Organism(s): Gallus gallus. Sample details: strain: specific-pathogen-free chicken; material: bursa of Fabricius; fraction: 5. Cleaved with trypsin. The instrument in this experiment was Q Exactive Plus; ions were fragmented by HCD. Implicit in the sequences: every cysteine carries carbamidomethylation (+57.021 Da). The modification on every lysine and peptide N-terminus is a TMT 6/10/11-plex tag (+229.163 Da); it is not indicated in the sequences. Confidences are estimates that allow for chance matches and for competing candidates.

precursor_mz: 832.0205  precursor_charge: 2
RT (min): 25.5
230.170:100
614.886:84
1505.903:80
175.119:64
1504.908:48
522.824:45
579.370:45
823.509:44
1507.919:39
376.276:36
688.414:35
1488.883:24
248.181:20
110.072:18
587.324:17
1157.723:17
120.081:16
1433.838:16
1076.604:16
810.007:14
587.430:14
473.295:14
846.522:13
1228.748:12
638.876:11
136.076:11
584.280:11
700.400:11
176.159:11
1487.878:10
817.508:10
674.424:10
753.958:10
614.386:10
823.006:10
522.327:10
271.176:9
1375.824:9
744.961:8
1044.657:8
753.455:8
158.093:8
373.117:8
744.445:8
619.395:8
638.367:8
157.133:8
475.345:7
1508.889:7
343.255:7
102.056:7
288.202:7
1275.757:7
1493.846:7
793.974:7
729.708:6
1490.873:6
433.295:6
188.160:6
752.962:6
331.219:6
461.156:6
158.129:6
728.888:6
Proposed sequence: KTEQVIAFLR
Estimated confidence: confident
Intensity explained: 51%
Cleavages seen: 7 of 9
Protein match: Protein phosphatase 6 regulatory subunit 2 (PPP6R2, A0A8V0XL34)
Organism: Gallus gallus
Explained peaks:
230.170:100 <intact tag>
614.886:84 <b7²⁺>
1505.903:80 <?>
175.119:64 <y1>
1504.908:48 <?>
522.824:45 <b5²⁺>
579.370:45 <b6²⁺>
823.509:44 <precursor-NH3²⁺>
1507.919:39 <?>
376.276:36 <?>
688.414:35 <b8²⁺>
1488.883:24 <?>
248.181:20 <?>
110.072:18 <?>
587.324:17 <?>
1157.723:17 <b6>
120.081:16 <F immonium>
1433.838:16 <?>
1076.604:16 <y9>
810.007:14 <?>
587.430:14 <b1>
473.295:14 <?>
846.522:13 <y7>
1228.748:12 <b7>
638.876:11 <?>
136.076:11 <?>
584.280:11 <?>
700.400:11 <?>
176.159:11 <?>
1487.878:10 <?>
817.508:10 <b3>
674.424:10 <?>
753.958:10 <?>
614.386:10 <?>
823.006:10 <precursor-H2O²⁺>
522.327:10 <?>
271.176:9 <y2-NH3>
1375.824:9 <b8>
744.961:8 <b9²⁺>
1044.657:8 <b5>
753.455:8 <?>
158.093:8 <y1-NH3>
373.117:8 <?>
744.445:8 <?>
619.395:8 <y5>
638.367:8 <?>
157.133:8 <?>
475.345:7 <?>
1508.889:7 <?>
343.255:7 <?>
102.056:7 <E immonium>
288.202:7 <y2>
1275.757:7 <?>
1493.846:7 <?>
793.974:7 <?>
729.708:6 <?>
1490.873:6 <?>
433.295:6 <?>
188.160:6 <?>
752.962:6 <?>
331.219:6 <?>
461.156:6 <?>
158.129:6 <?>
728.888:6 <?>